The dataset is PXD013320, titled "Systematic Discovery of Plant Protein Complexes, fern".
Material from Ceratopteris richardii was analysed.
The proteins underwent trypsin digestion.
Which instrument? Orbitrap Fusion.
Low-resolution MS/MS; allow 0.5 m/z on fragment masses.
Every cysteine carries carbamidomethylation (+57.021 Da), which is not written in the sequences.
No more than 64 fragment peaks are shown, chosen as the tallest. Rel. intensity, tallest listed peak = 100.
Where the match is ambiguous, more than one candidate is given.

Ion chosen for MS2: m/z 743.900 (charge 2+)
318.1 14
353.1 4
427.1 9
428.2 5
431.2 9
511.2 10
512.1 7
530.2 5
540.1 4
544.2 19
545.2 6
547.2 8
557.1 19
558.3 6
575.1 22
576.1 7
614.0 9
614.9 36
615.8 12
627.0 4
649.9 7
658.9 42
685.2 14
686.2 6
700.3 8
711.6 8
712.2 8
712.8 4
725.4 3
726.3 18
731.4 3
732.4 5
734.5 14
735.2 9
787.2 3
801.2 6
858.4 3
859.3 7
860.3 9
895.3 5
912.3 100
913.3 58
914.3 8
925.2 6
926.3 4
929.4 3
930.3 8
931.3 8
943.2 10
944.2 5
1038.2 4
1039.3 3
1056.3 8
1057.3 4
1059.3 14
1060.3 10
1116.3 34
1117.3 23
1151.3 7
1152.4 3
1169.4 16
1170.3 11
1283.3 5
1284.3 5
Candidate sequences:
1) GLSLGM(ox)PDGVLINGK | 99%
Elemental formula: C64H111N17O21S | Matched intensity: 73% | Bonds covered: 10 of 14 | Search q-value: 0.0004 | Taxon: Ceratopteris richardii | Measured neutral mass: 1485.785 Da | Order not fixed by the main ion series: G1-L2, P7-D8, G9-V10, G14-K15
Fragment annotation:
  318.1 y3
  431.2 y4
  544.2 y5
  700.3 y7
  912.3 y9
  1059.3 y10
  530.2 y10^2
  1116.3 y11
  614.9 y12^2
  658.9 y13^2
  575.1 b6
  787.2 b8
  943.2 b10
  1056.3 b11
  1169.4 b12
  1283.3 b13
  895.3 y9-17
  353.1 b4-18
  557.1 b6-18
  925.2 b10-18
  1038.2 b11-18
  1151.3 b12-18
  547.2 a6
  734.5 precursor-18^2
  545.2 y5 13C
  576.1 b6 13C
  913.3 y9 13C
  926.3 b10-18 13C
  944.2 b10 13C
  1039.3 b11-18 13C
  1057.3 b11 13C
  1060.3 y10 13C
  1117.3 y11 13C
  1152.4 b12-18 13C
  1170.3 b12 13C
  1284.3 b13 13C